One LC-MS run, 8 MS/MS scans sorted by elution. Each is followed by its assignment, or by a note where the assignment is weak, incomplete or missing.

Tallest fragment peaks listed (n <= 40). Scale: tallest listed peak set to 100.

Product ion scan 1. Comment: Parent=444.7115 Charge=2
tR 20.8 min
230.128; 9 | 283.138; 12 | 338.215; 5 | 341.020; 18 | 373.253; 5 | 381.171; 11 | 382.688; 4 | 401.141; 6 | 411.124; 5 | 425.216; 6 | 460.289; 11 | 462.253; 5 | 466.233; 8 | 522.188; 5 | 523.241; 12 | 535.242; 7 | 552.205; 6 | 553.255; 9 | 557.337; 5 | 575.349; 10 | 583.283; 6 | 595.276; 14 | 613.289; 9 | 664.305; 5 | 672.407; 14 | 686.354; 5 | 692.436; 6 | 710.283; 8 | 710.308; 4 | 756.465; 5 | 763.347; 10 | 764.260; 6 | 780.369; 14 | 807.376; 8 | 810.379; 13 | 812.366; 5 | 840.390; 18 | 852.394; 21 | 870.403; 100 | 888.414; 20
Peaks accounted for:
mz,ion
373.253,y3
460.289,y4
613.289,y5
595.276,y5-H2O
411.124,b3-H2O
401.141,a3
888.414,prec
Possible sequences:
  QFESVVR with an aluminium ion in place of three protons (+23.958 Da) (unlocalised) (tentative)

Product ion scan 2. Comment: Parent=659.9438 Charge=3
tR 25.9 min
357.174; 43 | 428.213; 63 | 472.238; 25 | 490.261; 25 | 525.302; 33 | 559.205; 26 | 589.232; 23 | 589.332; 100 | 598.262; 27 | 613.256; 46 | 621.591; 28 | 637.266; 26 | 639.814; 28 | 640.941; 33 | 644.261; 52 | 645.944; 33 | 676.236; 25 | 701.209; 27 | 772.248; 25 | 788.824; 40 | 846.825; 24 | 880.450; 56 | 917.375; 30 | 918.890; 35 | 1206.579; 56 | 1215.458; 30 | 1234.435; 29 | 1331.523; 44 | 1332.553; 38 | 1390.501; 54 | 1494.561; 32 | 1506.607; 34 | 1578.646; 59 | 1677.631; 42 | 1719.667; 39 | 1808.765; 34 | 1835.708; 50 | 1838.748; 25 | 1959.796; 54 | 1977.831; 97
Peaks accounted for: none
Possible sequences: no peptide assigned

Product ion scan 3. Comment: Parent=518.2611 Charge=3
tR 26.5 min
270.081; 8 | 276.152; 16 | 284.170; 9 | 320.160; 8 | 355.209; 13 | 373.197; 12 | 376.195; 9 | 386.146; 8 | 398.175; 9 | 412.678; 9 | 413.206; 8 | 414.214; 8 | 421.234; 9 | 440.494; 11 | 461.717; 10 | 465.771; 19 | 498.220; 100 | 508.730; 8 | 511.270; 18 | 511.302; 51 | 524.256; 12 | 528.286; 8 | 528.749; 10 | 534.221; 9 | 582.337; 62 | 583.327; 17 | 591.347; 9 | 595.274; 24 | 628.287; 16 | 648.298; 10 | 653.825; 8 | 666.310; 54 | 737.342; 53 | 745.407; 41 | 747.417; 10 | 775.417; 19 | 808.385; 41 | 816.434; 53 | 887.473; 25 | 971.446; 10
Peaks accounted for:
mz,ion
284.170,y2
355.209,y3
511.302,y5
582.337,y6
745.407,y7
816.434,y8
887.473,y9
528.286,y11++
498.220,b5
595.274,b6
666.310,b7
737.342,b8
808.385,b9
971.446,b10
648.298,b7-H2O
Possible sequences:
  PGEVDPAAAYAGVAHK (confident)
Protein match: MobA-like NTP transferase domain protein (CCNA_01211, A0A0H3C7K8)
Residues: 46-61

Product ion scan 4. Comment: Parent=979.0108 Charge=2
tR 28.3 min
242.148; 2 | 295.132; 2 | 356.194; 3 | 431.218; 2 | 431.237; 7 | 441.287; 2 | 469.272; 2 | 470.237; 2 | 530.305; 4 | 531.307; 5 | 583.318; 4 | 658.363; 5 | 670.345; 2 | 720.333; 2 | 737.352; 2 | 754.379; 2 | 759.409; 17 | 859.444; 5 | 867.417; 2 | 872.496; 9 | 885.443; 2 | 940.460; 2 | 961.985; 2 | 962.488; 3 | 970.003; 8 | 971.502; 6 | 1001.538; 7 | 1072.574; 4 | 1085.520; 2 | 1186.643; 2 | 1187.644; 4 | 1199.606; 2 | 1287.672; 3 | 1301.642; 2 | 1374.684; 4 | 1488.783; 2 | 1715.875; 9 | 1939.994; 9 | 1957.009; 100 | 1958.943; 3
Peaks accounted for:
mz,ion
431.237,y3
530.305,y4
658.363,y5
759.409,y6
872.496,y7
1001.538,y8
1072.574,y9
1287.672,y11
1374.684,y12
1715.875,y15
242.148,b2
356.194,b3
469.272,b4
583.318,b5
670.345,b6
885.443,b8
1085.520,b10
754.379,b7-NH3
867.417,b8-H2O
970.003,prec-H2O++
1957.009,prec
470.237,int. QNLN
Possible sequences:
  LQNLNSTNAELTQVQQR (confident)

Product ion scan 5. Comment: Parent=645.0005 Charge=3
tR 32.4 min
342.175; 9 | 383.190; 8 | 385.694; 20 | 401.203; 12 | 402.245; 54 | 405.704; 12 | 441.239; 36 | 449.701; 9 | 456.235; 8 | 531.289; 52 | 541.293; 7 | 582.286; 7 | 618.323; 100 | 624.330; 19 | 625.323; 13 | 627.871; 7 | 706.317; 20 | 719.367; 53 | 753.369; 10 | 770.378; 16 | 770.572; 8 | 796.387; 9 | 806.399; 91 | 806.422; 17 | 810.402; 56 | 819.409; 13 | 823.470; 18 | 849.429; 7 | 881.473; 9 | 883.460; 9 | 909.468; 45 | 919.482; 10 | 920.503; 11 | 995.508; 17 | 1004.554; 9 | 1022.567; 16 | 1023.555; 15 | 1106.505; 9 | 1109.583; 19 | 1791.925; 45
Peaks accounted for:
mz,ion
881.473,y7
441.239,y7++
Possible sequences:
  GVTHLAVEASSHGLDQRR (doubtful)
  DAAGNQLEPLKPAAEQ[Ammonia-loss]AAR (doubtful)
  DAAGN[Ammonia-loss]QLEPLKPAAEQAAR (doubtful)

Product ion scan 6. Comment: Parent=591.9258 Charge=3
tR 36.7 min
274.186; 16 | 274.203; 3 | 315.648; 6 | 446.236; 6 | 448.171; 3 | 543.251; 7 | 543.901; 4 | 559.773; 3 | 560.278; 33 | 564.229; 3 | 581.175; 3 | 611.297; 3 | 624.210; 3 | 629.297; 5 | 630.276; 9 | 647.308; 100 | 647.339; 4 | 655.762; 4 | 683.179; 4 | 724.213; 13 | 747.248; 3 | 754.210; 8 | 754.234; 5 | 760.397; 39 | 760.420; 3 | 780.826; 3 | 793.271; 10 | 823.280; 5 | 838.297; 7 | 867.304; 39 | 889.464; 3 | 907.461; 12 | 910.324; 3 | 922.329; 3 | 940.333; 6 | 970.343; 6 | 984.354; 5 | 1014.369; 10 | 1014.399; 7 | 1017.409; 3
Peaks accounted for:
mz,ion
274.186,y2
446.236,y4
560.278,y5
647.308,y6
760.397,y7
907.461,y8
683.179,b7
754.210,b8
867.304,b9
1014.369,b10
543.251,y5-NH3
629.297,y6-H2O
630.276,y6-NH3
315.648,y6-NH3++
Possible sequences:
  APTSADSALFLSNGDVR + an iron(III) ion in place of three protons (+52.911 Da) (site open) (fairly confident)
Protein match: TonB-dependent receptor (CCNA_02910, A0A0H3CBS1)
Residues: 273-289

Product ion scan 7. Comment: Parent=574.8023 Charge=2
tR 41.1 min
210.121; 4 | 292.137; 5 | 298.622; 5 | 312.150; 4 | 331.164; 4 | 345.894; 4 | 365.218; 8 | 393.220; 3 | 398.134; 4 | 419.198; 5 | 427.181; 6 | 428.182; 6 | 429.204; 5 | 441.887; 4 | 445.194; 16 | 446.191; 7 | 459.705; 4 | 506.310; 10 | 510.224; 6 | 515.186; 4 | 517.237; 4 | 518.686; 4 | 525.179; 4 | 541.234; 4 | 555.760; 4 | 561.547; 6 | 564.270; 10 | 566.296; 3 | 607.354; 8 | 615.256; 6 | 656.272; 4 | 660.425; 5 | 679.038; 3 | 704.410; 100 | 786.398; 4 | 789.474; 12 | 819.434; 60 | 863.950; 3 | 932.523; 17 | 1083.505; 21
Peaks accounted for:
mz,ion
393.220,y3
506.310,y4
607.354,y5
704.410,y6
819.434,y7
932.523,y8
445.194,b4
427.181,b4-H2O
566.296,prec-NH3++
Possible sequences:
  N[Deamidated]TIDPTLAFR (fairly confident)
Protein match: Succinate dehydrogenase iron-sulfur subunit (CCNA_03641, A0A0H3CC40)
Residues: 68-77

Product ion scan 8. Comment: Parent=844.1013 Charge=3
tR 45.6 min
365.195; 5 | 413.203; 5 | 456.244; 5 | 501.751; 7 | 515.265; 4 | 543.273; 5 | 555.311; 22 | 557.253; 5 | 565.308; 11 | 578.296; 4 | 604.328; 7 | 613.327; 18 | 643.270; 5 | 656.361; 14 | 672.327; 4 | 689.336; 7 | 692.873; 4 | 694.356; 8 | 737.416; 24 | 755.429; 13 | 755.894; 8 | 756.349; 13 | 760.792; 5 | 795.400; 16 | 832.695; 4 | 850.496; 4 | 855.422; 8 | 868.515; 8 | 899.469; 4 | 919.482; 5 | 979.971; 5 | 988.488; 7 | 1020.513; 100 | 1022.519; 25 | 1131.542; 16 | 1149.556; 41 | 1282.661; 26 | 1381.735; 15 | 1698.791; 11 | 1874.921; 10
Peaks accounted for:
mz,ion
365.195,y2
565.308,y4
694.356,y5
795.400,y6
1020.513,y8
1149.556,y9
1874.921,y17
988.488,y18++
456.244,b5
555.311,b6
656.361,b7
755.429,b8
868.515,b9
1282.661,b14
1381.735,b15
501.751,y8-H2O++
1131.542,y9-H2O
979.971,y18-NH3++
737.416,b8-H2O
850.496,b9-H2O
557.253,int. PQTET
Possible sequences:
  VLDGAVTVLDGNAGVEPQTETVW[Trp->Kynurenin]R (fairly confident)
Protein match: Elongation factor G (fusA, B8H414)
Residues: 98-121

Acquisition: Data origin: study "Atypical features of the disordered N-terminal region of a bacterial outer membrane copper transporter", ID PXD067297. In terms of species, the sample is from Caulobacter vibrioides NA1000. Sample conditions: strain: NA1000; medium: PYE. For digestion, trypsin was used. Spectrometer: timsTOF Pro.